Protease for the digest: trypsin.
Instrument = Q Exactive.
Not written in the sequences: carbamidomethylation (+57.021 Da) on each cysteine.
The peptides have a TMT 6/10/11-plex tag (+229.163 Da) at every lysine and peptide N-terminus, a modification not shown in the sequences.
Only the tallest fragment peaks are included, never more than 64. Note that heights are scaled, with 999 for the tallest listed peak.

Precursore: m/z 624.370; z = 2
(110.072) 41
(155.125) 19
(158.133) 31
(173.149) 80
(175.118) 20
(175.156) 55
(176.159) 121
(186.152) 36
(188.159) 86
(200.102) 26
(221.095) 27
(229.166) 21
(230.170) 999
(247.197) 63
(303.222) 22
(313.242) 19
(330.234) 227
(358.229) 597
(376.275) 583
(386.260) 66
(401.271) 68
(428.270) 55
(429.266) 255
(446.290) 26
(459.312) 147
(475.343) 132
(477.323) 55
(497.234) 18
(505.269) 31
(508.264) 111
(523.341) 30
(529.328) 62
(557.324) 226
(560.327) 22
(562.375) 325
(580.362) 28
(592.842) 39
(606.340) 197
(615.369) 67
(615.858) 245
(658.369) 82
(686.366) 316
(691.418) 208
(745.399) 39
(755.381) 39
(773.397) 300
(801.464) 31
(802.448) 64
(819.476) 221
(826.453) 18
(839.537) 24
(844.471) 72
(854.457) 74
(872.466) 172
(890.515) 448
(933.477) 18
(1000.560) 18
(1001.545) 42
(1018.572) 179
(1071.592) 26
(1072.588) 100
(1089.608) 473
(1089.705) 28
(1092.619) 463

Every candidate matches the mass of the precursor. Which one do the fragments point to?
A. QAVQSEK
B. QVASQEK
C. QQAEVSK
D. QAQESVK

D
The matched b and y ions number 6 for A, 5 for B, 8 for C and 12 for D.

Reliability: secure
Labelled peaks: 200.102 (int(AQ)), 230.170 (tag ion), 330.234 (a1+), 358.229 (b1+), 376.275 (y1+), 401.271 (a2+), 429.266 (b2+), 475.343 (y2+), 529.328 (a3+), 557.324 (b3+), 562.375 (y3+), 615.369 (p-H2O++), 615.858 (p-NH3++), 658.369 (a4+), 686.366 (b4+), 691.418 (y4+), 745.399 (a5+), 755.381 (b5-H2O+), 773.397 (b5+), 801.464 (y5-H2O+), 802.448 (y5-NH3+), 819.476 (y5+), 844.471 (a6+), 854.457 (b6-H2O+), 872.466 (b6+), 890.515 (y6+)